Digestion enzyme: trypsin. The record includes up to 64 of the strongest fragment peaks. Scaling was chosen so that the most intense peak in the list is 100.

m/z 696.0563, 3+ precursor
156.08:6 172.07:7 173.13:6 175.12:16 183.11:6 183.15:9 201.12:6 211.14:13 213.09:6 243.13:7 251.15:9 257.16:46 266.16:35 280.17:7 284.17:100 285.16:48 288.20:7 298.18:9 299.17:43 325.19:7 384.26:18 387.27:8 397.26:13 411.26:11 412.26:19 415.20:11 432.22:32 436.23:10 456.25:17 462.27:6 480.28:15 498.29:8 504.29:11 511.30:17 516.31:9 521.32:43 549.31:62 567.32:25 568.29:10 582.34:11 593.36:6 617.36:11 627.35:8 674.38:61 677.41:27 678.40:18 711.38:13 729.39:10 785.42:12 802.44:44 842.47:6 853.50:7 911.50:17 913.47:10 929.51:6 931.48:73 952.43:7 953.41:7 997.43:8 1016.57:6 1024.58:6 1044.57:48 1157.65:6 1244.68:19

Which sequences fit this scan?
[Carbamidomethyl]-NLFPSLLSIIEQGTEVLR
Conf.: 85%

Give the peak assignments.
b1 172.07
internal SL-CO 173.13
y1 175.12
internal SL-H2O 183.11
internal SL 201.12
internal IE 243.13
a2 257.16
internal PSL-H2O 280.17
b2 285.16
y2 288.20
internal PSL 298.18
y3 387.27
internal PSLL 411.26
b3-NH3 415.20
b3 432.22
internal PSLLS 498.29
y4 516.31
y5 617.36
y6 674.38
b6-H2O 711.38
b6 729.39
y7-NH3 785.42
y7 802.44
b7 842.47
b8-H2O 911.50
y8-H2O 913.47
b8 929.51
y8 931.48
b9-H2O 1024.58
y9 1044.57
y10 1157.65
y11 1244.68

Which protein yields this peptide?
Serine/threonine-protein kinase RUNKEL (RUK, F4JY37), residues 839 to 856; the same sequence is also encoded elsewhere (other genes: 2).

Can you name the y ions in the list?
y1, y2, y3, y4, y5, y6, y7, y8, y9, y10 and y11.

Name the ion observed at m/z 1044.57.
m/z 1044.57 is labelled y9, which refers to the last 9 residues (IEQGTEVLR), charge 1+.

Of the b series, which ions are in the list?
b1, b2, b3, b6, b7 and b8.